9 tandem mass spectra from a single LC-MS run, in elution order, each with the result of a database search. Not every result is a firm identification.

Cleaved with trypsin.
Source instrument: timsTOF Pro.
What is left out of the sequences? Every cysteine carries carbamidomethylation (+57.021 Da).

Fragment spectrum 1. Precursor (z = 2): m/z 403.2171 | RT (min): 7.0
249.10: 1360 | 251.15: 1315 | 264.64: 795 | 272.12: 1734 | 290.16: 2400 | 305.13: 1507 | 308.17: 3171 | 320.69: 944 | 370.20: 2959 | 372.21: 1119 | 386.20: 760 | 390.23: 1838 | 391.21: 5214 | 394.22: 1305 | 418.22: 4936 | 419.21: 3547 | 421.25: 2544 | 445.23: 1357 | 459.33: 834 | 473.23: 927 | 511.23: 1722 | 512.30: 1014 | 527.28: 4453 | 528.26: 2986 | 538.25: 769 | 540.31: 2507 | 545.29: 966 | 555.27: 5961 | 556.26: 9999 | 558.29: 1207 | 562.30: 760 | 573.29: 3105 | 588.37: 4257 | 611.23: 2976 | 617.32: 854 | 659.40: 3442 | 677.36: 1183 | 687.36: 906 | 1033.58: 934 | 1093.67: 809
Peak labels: 370.20 (y3) | 540.31 (y5) | 677.36 (y6) | 573.29 (b5) | 249.10 (b2-NH3) | 305.13 (b3-H2O) | 418.22 (b4-H2O) | 419.21 (b4-NH3) | 555.27 (b5-H2O) | 556.26 (b5-NH3) | 545.29 (a5) | 394.22 (precursor-H2O^2+) | 251.15 (internal-IH) | 308.17 (internal-HGI) | 445.23 (internal-HGIH)
Leading candidate: QHGIHIT
Assignment confidence: 0.95
Competing matches: -
Mods: none
Matched intensity: 49%
Order not fixed by the main ion series: G3-I4, I6-T7

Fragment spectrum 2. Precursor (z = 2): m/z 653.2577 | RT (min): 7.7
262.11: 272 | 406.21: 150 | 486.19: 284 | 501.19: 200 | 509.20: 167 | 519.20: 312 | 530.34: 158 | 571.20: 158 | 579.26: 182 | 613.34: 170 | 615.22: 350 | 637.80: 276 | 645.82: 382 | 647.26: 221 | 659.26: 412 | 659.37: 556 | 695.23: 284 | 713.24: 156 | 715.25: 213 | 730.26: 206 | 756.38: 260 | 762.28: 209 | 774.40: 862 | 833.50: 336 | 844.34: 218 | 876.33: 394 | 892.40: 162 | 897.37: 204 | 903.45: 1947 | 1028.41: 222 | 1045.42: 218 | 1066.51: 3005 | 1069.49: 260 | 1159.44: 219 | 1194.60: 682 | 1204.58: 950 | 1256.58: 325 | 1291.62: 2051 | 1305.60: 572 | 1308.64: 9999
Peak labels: 519.20 (y5) | 647.26 (y6) | 762.28 (y7) | 876.33 (y8) | 659.26 (b7) | 844.34 (b9) | 1159.44 (b12) | 501.19 (y5-H2O) | 897.37 (b10-H2O)
Leading candidate: GGESVNDQGAEDQ
Assignment confidence: 0.90
Competing matches: -
Mods: none
Matched intensity: 8%
Order not fixed by the main ion series: G1-V5, A10-D12

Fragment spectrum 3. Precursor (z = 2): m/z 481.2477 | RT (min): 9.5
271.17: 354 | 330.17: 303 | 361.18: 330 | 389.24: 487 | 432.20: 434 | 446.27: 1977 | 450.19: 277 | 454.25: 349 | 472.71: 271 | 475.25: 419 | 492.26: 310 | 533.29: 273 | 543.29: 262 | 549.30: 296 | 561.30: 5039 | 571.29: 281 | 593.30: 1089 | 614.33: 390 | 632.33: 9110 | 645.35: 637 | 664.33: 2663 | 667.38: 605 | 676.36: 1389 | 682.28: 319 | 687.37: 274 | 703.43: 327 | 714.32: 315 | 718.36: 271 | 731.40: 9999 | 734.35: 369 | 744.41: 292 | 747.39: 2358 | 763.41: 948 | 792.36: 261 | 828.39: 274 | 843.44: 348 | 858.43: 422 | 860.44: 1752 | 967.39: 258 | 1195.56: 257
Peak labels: 389.24 (y3) | 446.27 (y4) | 561.30 (y5) | 632.33 (y6) | 731.40 (y7) | 860.44 (y8) | 330.17 (b3) | 271.17 (y2-NH3) | 543.29 (y5-H2O) | 614.33 (y6-H2O) | 843.44 (y8-NH3)
Leading candidate: TEVADGTLR
Assignment confidence: 0.99
Competing matches: -
Mods: none
Matched intensity: 64%
Order not fixed by the main ion series: T7-R9

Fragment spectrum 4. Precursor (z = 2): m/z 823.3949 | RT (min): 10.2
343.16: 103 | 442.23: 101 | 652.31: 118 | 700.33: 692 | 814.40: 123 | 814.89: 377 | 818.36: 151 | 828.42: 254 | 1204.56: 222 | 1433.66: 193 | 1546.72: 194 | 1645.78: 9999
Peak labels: 700.33 (y6) | 828.42 (y7) | 1204.56 (y10) | 652.31 (y11^2+) | 1546.72 (y13) | 343.16 (b3) | 442.23 (b4) | 818.36 (b7) | 814.40 (precursor-H2O^2+) | 814.89 (precursor-NH3^2+) | 1645.78 (precursor)
Leading candidate: VNEVNFDKPENARN
Assignment confidence: 0.90
Competing matches: -
Mods: none
Matched intensity: 98%
Order not fixed by the main ion series: N2-E3, N5-D7, P9-N14

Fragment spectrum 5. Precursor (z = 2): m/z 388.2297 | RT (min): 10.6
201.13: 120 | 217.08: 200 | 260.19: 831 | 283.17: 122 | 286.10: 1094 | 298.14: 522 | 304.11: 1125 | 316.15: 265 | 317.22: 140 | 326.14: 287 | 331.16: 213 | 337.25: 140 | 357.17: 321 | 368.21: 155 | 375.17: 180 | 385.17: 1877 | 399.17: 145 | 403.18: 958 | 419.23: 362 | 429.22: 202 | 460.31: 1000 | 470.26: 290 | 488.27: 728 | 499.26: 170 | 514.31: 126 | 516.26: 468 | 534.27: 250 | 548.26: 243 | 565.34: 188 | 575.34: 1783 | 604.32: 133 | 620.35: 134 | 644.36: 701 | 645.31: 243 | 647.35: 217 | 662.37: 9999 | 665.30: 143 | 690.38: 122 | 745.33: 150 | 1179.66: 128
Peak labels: 260.19 (y2) | 460.31 (y4) | 575.34 (y5) | 662.37 (y6) | 201.13 (b2) | 316.15 (b3) | 403.18 (b4) | 516.26 (b5) | 644.36 (y6-H2O) | 298.14 (b3-H2O) | 385.17 (b4-H2O) | 488.27 (a5)
Leading candidate: ISDSLLK
Assignment confidence: 0.98
Competing matches: -
Mods: none
Matched intensity: 73%
Order not fixed by the main ion series: L6-K7

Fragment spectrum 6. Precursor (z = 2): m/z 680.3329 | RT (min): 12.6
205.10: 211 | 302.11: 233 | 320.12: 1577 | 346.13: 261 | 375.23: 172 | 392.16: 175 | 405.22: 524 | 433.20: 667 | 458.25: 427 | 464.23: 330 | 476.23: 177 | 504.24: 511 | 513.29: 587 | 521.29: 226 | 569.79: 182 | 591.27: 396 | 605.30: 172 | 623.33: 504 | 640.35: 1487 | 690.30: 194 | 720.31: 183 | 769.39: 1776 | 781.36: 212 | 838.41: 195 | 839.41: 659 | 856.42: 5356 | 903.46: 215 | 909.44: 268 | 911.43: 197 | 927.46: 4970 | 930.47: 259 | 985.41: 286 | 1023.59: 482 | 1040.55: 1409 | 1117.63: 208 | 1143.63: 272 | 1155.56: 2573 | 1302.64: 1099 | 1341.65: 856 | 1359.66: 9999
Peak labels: 375.23 (y3) | 640.35 (y5) | 769.39 (y6) | 856.42 (y7) | 927.46 (y8) | 464.23 (y8^2+) | 1040.55 (y9) | 1155.56 (y10) | 1302.64 (y11) | 320.12 (b3) | 433.20 (b4) | 504.24 (b5) | 591.27 (b6) | 720.31 (b7) | 623.33 (y5-NH3) | 838.41 (y7-H2O) | 839.41 (y7-NH3) | 909.44 (y8-H2O) | 302.11 (b3-H2O) | 1359.66 (precursor)
Leading candidate: GFDLASEQHTVR
Assignment confidence: 0.99
Competing matches: -
Mods: none
Matched intensity: 85%
Order not fixed by the main ion series: Q8-H9, T10-R12

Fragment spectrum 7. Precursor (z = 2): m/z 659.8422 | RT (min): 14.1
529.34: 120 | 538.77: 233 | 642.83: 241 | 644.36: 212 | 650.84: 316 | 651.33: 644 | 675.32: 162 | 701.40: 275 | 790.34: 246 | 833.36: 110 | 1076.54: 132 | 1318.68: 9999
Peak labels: 529.34 (y5) | 644.36 (y6) | 675.32 (b5) | 790.34 (b6) | 650.84 (precursor-H2O^2+) | 651.33 (precursor-NH3^2+) | 1318.68 (precursor)
Leading candidate: QRFQDDILAGR
Assignment confidence: 0.60
Competing matches: -

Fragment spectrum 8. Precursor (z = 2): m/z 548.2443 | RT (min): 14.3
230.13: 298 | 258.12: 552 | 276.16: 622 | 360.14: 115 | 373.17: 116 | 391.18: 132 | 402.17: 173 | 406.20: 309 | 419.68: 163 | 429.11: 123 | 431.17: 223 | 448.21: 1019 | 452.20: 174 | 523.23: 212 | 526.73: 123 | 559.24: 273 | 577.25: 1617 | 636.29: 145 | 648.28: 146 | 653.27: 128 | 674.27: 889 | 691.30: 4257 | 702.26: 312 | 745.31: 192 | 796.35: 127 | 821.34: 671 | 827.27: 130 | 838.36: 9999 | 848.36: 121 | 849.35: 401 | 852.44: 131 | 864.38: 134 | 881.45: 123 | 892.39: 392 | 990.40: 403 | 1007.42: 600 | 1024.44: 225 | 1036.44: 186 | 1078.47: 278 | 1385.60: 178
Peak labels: 276.16 (y2) | 448.21 (y4) | 577.25 (y5) | 691.30 (y6) | 838.36 (y7) | 419.68 (y7^2+) | 1024.44 (y8) | 258.12 (b2) | 648.28 (b5) | 559.24 (y5-H2O) | 674.27 (y6-NH3) | 821.34 (y7-NH3) | 1007.42 (y8-NH3) | 230.13 (a2)
Leading candidate: AWFNEGDTR
Assignment confidence: 0.99
Competing matches: -
Mods: none
Matched intensity: 81%
Order not fixed by the main ion series: G6-D7, T8-R9

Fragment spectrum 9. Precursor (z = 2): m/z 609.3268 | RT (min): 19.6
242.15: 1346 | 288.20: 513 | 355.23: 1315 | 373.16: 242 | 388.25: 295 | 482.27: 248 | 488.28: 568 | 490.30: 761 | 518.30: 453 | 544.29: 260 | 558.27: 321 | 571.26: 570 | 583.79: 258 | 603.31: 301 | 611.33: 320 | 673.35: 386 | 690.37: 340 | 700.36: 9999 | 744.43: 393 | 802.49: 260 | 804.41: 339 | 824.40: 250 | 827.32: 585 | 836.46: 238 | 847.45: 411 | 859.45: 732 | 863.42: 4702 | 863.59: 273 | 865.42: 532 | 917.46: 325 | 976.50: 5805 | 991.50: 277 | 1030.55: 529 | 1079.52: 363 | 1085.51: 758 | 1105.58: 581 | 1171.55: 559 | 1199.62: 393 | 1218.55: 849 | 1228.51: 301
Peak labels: 288.20 (y2) | 488.28 (y4) | 603.31 (y5) | 700.36 (y6) | 863.42 (y7) | 976.50 (y8) | 242.15 (b2) | 355.23 (b3) | 518.30 (b4) | 490.30 (a4)
Leading candidate: LQLYPDAELR
Assignment confidence: 0.99
Competing matches: -
Mods: none
Matched intensity: 68%
Order not fixed by the main ion series: L1-Q2, A7-E8, L9-R10